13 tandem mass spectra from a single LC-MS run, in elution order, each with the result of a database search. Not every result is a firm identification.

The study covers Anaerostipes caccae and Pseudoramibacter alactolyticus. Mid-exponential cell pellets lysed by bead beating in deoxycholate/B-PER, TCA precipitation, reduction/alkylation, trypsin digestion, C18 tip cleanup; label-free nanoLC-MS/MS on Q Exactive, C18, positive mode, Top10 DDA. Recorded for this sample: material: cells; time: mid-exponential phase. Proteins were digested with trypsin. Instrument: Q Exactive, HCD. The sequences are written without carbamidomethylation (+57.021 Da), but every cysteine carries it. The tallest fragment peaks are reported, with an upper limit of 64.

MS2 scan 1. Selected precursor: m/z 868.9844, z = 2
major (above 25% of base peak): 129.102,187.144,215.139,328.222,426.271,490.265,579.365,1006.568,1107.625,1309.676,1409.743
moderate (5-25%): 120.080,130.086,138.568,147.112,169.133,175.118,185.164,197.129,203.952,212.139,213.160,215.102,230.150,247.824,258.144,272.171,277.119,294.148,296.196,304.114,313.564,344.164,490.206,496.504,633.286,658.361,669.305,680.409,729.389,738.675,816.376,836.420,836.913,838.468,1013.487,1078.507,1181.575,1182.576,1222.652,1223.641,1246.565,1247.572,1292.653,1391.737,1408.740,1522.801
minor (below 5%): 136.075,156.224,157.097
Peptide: TIIVSDTPAGTTPPIPR via the M+1 peak (prob. 99%)
Share of listed intensity explained: 54%
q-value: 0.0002
Peak assignments:
175.118: y(1)
185.164: internal-IV-CO
187.144: a(2)
197.129: b(2)-H2O
213.160: internal-IV
215.139: b(2)
272.171: y(2)
304.114: internal-SDT
328.222: b(3)
579.365: y(5)
680.409: y(6)
838.468: y(8)
1006.568: y(10)
1107.625: y(11)
1222.652: y(12)
1292.653: y(13)-NH3
1309.676: y(13)
1408.740: y(14)
1409.743: y(14) isotope

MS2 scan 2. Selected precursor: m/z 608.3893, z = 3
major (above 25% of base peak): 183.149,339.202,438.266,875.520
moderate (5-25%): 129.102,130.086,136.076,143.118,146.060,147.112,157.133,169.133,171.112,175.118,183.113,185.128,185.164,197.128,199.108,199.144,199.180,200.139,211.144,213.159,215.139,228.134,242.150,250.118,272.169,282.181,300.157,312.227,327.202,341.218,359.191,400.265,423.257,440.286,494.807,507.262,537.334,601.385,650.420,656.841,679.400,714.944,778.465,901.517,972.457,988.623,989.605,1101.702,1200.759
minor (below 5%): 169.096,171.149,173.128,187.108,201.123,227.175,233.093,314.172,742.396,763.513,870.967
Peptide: IAPIQVVIIPVAAHKPR via the M+1 peak (prob. 98%)
Share of listed intensity explained: 48%
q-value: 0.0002
Peak assignments:
157.133: a(2)
175.118: y(1)
185.128: b(2)
242.150: internal-VAA
272.169: y(2)
282.181: b(3)
312.227: internal-VVI
327.202: internal-QVV
339.202: internal-PIQ
341.218: internal-IQV
400.265: y(3)
438.266: y(8)^2
440.286: internal-IQVV
494.807: y(9)^2
537.334: y(4)
650.420: y(12)^2
679.400: y(6)
778.465: y(7)
875.520: y(8)
988.623: y(9)
1101.702: y(10)
1200.759: y(11)

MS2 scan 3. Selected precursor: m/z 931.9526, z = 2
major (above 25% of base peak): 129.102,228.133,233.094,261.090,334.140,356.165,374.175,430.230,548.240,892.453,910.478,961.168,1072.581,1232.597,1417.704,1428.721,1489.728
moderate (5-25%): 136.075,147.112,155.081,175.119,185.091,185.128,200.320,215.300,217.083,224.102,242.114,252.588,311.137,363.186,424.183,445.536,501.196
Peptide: EMIAANCPGVETIISEK via the M+1 peak (prob. 55%) or EMIAAN[+0.9840]CPGVETIISEK (prob. 35%)
Deamidation and a 13C precursor both add about 1 Da.
Peak assignments (best match):
129.102: y(1)-H2O
147.112: y(1)
233.094: a(2)
261.090: b(2)
356.165: b(3)-H2O
363.186: y(3)
374.175: b(3)
1072.581: y(10)
1232.597: y(11)
1417.704: y(13)

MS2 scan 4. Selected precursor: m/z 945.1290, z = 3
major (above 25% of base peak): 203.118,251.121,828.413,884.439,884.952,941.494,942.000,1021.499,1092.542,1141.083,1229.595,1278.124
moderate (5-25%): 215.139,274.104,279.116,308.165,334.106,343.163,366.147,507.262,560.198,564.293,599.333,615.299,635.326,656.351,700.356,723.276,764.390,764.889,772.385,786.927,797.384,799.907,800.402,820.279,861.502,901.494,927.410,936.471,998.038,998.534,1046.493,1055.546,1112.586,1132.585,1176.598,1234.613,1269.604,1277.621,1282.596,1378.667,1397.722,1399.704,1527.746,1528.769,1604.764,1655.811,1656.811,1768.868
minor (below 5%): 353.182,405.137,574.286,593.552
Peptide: FMSDAGNDILLGAGAGIHAHPMGPQAGAR via the M+1 peak (prob. 99%)
Share of listed intensity explained: 79%
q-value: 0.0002
Peak assignments:
251.121: a(2)
274.104: internal-SDA
279.116: b(2)
334.106: internal-MSD
343.163: internal-NDI
366.147: b(3)
599.333: y(6)
615.299: y(12)^2
656.351: y(7)
700.356: y(14)^2
723.276: b(7)
764.390: y(16)^2
764.889: y(16)^2 isotope
799.907: y(17)^2
800.402: y(17)^2 isotope
820.279: b(8)-H2O
828.413: y(18)^2
884.439: y(9)
884.952: y(19)^2
941.494: y(20)^2
942.000: y(20)^2 isotope
998.038: y(21)^2
998.534: y(21)^2 isotope
1021.499: y(10)
1055.546: y(22)^2
1092.542: y(11)
1112.586: y(23)^2
1132.585: y(24)-NH3^2
1141.083: y(24)^2
1176.598: y(25)^2
1229.595: y(12)
1277.621: y(27)^2
1278.124: y(27)^2 isotope
1399.704: y(14)
1527.746: y(16)
1655.811: y(18)
1656.811: y(18) isotope
1768.868: y(19)

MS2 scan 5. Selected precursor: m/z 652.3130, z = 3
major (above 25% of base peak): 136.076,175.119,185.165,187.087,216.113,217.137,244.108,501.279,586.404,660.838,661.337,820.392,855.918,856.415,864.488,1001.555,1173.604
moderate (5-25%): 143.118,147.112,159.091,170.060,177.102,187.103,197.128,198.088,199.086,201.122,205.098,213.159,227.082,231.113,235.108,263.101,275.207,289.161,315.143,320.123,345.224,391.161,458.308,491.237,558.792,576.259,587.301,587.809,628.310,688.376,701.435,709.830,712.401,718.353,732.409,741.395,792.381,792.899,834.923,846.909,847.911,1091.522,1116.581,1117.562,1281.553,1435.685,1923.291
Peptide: GWAGFDFGDHYDKLGIR via the M+1 peak (prob. 99%)
Share of listed intensity explained: 67%
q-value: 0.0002
Peak assignments:
136.076: immonium Y
159.091: immonium W
175.119: y(1)
177.102: internal-GF-CO
205.098: internal-GF
216.113: a(2)
235.108: internal-FD-CO
244.108: b(2)
263.101: internal-FD
315.143: b(3)
320.123: internal-GFD
345.224: y(3)
391.161: internal-AGFD
458.308: y(4)
501.279: y(8)^2
558.792: y(9)^2
586.404: y(5)
587.301: y(10)^2
660.838: y(11)^2
661.337: y(11)^2 isotope
701.435: y(6)
709.830: y(12)-NH3^2
718.353: y(12)^2
820.392: y(14)^2
846.909: y(15)-H2O^2
855.918: y(15)^2
856.415: y(15)^2 isotope
864.488: y(7)
1001.555: y(8)
1116.581: y(9)
1173.604: y(10)
1435.685: y(12)

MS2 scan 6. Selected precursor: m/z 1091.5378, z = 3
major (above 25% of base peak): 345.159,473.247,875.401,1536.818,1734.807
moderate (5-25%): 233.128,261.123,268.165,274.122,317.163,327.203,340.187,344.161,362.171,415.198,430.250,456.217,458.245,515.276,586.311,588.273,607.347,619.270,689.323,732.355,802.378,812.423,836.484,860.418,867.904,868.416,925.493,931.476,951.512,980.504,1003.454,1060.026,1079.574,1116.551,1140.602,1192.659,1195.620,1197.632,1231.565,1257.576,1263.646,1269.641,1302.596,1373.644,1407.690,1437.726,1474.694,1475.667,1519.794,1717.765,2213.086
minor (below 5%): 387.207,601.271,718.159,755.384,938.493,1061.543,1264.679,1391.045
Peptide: MAAAIGADTKPIEPAVPYTAADLQWTDPNSR via the M+2 peak (prob. 99%)
Share of listed intensity explained: 75%
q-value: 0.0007
Peak assignments:
233.128: internal-PY-CO
261.123: internal-PY
268.165: internal-PAV
274.122: b(3)
317.163: a(4)
327.203: internal-TKP
340.187: internal-PIE
344.161: internal-PYT-H2O
345.159: b(4)
362.171: internal-PYT
430.250: a(5)
456.217: y(4)-NH3
458.245: b(5)
473.247: y(4)
586.311: b(7)
588.273: y(5)
607.347: internal-PIEPAV
619.270: internal-PYTAAD
689.323: y(6)
802.378: b(9)
867.904: y(15)^2
875.401: y(7)
1003.454: y(8)
1116.551: y(9)
1140.602: b(12)
1231.565: y(10)
1269.641: b(13)
1302.596: y(11)
1373.644: y(12)
1437.726: b(15)
1474.694: y(13)
1519.794: b(16)-NH3
1536.818: b(16)
1717.765: y(15)-NH3
1734.807: y(15)

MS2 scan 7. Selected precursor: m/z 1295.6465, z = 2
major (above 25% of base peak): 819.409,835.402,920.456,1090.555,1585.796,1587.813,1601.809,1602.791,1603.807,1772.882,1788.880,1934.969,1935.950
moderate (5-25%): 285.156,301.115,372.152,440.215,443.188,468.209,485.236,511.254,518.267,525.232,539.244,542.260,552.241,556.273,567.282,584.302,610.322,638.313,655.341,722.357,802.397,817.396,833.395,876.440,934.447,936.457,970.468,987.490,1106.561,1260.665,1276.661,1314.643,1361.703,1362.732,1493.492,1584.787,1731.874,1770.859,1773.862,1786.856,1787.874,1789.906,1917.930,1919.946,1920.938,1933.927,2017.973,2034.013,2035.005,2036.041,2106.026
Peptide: no peptide assigned

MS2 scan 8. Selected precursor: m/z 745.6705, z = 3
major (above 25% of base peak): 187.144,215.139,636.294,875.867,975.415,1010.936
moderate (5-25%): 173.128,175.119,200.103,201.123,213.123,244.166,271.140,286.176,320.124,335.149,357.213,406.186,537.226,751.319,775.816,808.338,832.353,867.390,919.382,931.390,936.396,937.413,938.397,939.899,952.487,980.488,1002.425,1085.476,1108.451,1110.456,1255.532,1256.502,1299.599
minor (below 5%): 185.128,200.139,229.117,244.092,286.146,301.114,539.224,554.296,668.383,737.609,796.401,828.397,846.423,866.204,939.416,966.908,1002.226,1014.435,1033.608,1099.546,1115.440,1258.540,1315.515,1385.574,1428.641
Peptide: unassigned

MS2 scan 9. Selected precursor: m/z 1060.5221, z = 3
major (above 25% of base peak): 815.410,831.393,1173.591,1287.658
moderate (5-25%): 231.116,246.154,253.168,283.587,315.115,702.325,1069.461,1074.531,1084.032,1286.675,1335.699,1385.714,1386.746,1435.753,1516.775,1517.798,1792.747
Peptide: RGEEMVISTADSATNVMVIPTNEELMIAR via the M+2 peak (prob. 80%) or RGEEMVISTADSATN[+0.9840]VMVIPTNEELMIAR via the M+1 peak (prob. 10%)
Deamidation and a 13C precursor both add about 1 Da.
Peak assignments (best match):
231.116: internal-MV
246.154: y(2)
702.325: b(6)
815.410: b(7)
831.393: b(16)^2
1074.531: b(10)
1173.591: y(10)
1286.675: y(11)
1516.775: y(13)

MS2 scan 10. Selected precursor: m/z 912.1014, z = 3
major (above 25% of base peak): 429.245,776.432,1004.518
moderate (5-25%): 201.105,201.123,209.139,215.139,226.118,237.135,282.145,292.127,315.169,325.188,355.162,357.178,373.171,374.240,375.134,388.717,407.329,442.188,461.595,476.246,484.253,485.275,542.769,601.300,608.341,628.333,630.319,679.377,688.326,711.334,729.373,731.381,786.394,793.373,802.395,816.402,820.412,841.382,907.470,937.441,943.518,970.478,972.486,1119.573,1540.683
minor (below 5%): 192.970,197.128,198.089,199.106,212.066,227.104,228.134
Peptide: SLGDYSGLLSGYNSSNNPMPASFNLK via the M+1 peak (prob. 85%)
Share of listed intensity explained: 39%
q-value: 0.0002
Peak assignments:
201.123: b(2)
355.162: b(4)-H2O
373.171: b(4)
374.240: y(3)
388.717: y(7)^2
608.341: y(5)
679.377: y(6)
776.432: y(7)
793.373: b(8)
907.470: y(8)
1004.518: y(9)

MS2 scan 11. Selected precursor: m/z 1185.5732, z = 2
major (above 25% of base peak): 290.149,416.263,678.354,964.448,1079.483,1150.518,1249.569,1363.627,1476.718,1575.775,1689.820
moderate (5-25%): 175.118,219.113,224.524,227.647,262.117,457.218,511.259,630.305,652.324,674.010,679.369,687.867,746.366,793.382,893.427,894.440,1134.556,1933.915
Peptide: FAAFGWNVINVADGNDFDQLR via the M+1 peak (prob. 99%)
Share of listed intensity explained: 78%
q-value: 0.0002
Peak assignments:
175.118: y(1)
219.113: b(2)
290.149: b(3)
416.263: y(3)
457.218: internal-GWNV
678.354: y(5)
793.382: y(6)
893.427: b(8)
964.448: y(8)
1079.483: y(9)
1150.518: y(10)
1249.569: y(11)
1363.627: y(12)
1476.718: y(13)
1575.775: y(14)
1689.820: y(15)

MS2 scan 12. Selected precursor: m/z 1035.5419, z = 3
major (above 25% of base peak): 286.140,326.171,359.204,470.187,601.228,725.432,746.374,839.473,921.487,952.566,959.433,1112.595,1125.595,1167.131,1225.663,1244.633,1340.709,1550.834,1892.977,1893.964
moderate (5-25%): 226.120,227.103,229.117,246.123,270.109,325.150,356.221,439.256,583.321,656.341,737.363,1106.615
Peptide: ILPQEDMPFLPDGTPLDICLNPLGVPSR (prob. 90%)
Share of listed intensity explained: 54%
Peak assignments:
270.109: internal-PDG
326.171: internal-LPD
359.204: y(3)
439.256: internal-PLDI
470.187: internal-PQED
601.228: internal-PQEDM
725.432: y(7)
839.473: y(8)
952.566: y(9)
1112.595: y(10)
1225.663: y(11)
1340.709: y(12)
1550.834: y(14)

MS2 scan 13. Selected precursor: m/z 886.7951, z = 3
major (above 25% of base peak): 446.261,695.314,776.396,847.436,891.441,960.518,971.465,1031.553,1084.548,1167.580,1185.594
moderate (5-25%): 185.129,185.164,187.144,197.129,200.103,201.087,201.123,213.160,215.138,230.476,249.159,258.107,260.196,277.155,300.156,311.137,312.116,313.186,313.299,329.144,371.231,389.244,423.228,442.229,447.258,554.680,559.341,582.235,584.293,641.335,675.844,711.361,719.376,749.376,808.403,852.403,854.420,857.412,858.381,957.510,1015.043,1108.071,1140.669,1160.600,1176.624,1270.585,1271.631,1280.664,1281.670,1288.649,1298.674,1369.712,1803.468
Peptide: YLPSHMEIITLAQEALAGCIGELK via the M+1 peak (prob. 99%)
Share of listed intensity explained: 78%
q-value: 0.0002
Peak assignments:
185.129: internal-LA
187.144: internal-IT-CO
197.129: internal-IT-H2O
200.103: internal-AQ
201.087: internal-EA
215.138: internal-IT
249.159: a(2)
258.107: internal-QE
260.196: y(2)
277.155: b(2)
300.156: internal-IGE
311.137: internal-AQE-H2O
313.186: internal-LAQ
329.144: internal-AQE
371.231: y(3)-H2O
389.244: y(3)
442.229: internal-LAQE
446.261: y(4)
559.341: y(5)
582.235: internal-PSHME
584.293: b(10)-H2O^2
695.314: internal-PSHMEI
719.376: y(6)
776.396: y(7)
847.436: y(8)
858.381: b(7)
960.518: y(9)
971.465: b(8)
1031.553: y(10)
1084.548: b(9)
1160.600: y(11)
1167.580: b(10)-H2O
1185.594: b(10)
1271.631: y(12)-NH3
1280.664: b(11)-H2O
1281.670: b(11)-H2O isotope
1288.649: y(12)
1298.674: b(11)
1369.712: b(12)